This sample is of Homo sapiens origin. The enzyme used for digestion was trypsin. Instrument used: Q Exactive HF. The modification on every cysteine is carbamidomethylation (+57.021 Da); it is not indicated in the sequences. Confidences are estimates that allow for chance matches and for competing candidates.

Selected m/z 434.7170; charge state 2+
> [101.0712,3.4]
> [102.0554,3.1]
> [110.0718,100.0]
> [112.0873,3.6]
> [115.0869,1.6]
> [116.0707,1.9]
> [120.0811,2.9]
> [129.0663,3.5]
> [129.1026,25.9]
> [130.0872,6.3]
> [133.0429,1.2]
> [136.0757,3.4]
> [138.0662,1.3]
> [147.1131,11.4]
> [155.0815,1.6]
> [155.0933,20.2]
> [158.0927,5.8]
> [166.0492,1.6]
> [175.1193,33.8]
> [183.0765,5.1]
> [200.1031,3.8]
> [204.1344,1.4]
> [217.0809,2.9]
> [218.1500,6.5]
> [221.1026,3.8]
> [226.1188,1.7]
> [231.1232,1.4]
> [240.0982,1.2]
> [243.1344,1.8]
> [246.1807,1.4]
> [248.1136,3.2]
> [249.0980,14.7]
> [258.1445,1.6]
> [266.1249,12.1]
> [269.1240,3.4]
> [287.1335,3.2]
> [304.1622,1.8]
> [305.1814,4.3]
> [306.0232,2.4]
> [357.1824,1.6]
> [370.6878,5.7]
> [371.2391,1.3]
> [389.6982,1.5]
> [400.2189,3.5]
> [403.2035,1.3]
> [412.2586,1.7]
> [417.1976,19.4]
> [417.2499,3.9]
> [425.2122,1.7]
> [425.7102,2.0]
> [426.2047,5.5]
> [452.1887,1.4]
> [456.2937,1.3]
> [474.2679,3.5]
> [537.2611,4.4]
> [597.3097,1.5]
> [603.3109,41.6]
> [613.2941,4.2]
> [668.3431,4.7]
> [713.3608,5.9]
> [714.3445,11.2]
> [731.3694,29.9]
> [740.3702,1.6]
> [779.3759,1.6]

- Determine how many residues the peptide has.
  Residue count: 7.

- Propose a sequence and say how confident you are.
  1. HQGELER [0.99]

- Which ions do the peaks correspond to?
  175.12 y1; 304.16 y2; 417.25 y3; 603.31 y5; 731.37 y6; 266.12 b2; 452.19 b4; 158.09 y1-NH3; 287.13 y2-NH3; 400.22 y3-NH3; 713.36 y6-H2O; 714.34 y6-NH3; 357.18 y6-H2O(2+); 248.11 b2-H2O; 249.10 b2-NH3; 425.71 parent-H2O(2+); 426.20 parent-NH3(2+); 243.13 int(EL); 101.07 immonium Q; 102.06 immonium E; 110.07 immonium H; 112.09 immonium R-NH3

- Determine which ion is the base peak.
  m/z 110.0718 is due to immonium H, that is, the immonium ion of histidine.